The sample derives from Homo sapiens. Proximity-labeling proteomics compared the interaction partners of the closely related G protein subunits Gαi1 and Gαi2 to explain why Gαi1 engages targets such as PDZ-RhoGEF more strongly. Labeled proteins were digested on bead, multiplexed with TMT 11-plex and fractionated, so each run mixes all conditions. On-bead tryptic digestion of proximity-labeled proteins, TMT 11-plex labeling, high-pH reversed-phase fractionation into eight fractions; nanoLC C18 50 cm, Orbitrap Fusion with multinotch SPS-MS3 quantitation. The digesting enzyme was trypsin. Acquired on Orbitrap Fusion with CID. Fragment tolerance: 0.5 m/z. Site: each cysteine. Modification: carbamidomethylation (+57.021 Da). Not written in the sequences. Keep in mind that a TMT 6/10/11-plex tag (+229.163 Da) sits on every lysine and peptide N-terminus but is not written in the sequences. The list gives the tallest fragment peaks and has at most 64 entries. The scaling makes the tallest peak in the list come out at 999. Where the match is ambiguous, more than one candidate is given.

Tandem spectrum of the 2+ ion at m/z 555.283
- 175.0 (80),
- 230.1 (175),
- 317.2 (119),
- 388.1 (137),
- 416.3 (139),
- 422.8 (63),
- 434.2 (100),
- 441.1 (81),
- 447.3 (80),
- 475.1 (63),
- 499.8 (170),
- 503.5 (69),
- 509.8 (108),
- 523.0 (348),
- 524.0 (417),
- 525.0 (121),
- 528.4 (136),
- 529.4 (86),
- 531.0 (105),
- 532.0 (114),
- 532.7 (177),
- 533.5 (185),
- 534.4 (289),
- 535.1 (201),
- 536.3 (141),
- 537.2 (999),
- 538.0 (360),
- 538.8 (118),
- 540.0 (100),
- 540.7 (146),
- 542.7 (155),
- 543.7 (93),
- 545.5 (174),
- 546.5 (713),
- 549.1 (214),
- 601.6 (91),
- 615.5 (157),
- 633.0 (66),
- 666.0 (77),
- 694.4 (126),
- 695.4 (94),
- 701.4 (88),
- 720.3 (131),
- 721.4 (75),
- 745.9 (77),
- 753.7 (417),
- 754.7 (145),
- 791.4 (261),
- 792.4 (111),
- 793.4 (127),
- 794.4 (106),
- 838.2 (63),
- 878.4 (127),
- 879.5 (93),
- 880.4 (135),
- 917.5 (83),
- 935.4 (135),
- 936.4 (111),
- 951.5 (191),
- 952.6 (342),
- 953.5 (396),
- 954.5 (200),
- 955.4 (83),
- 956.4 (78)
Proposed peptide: SVCSGASGR
How sure: 0.99
Share of listed intensity explained: 24%; Source protein: Rho GTPase-activating protein 23 (ARHGAP23, Q9P227); Location: 1259-1267; Residues the ladder does not order: none
Peak labels: 175.0 is y1+, 317.2 is b1+, 416.3 is b2+, 447.3 is y5+, 534.4 is y6+, 546.5 is p-H2O++, 694.4 is y7+, 720.3 is b5+, 721.4 is b5+ 13C, 791.4 is b6+, 792.4 is b6+ 13C, 793.4 is y8+, 878.4 is b7+, 917.5 is b8-H2O+, 935.4 is b8+